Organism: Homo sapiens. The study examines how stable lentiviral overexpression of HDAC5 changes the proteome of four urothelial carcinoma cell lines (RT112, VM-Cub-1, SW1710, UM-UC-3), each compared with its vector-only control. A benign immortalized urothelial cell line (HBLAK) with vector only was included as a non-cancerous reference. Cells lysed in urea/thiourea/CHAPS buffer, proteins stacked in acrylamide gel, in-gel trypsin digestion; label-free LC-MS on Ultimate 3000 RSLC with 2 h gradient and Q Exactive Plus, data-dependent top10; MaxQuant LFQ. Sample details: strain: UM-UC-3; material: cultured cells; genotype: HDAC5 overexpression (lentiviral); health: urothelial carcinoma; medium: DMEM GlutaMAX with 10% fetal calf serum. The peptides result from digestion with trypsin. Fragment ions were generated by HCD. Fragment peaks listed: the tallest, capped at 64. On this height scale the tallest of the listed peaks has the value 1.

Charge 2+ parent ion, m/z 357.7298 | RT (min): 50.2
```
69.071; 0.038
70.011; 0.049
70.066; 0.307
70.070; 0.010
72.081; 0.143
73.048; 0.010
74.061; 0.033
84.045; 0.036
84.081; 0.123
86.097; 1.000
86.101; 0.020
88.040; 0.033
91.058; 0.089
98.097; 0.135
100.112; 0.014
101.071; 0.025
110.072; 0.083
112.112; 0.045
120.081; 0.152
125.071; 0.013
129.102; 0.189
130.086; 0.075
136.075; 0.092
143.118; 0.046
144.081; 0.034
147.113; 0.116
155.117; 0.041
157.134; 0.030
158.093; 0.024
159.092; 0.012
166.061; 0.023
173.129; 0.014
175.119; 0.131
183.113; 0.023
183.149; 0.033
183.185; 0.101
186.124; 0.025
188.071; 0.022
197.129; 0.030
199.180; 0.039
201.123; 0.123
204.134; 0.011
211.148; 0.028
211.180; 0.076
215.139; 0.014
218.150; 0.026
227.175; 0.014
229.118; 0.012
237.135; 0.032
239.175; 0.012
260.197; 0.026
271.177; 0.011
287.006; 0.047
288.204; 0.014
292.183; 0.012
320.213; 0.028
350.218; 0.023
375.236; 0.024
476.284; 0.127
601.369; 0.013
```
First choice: KGPTALK
Estimated probability: 80%
Alternatives: anything else (prob. 20%)
Neutral mass: 713.445 Da
Ion assignments: imm(L/I) = 86.097, imm(P) = 70.066, y1-H2O = 129.102, imm(K-NH3) = 84.081, y1 = 147.113, y1-NH3 = 130.086, imm(T) = 74.061, y2 = 260.197, b2 = 186.124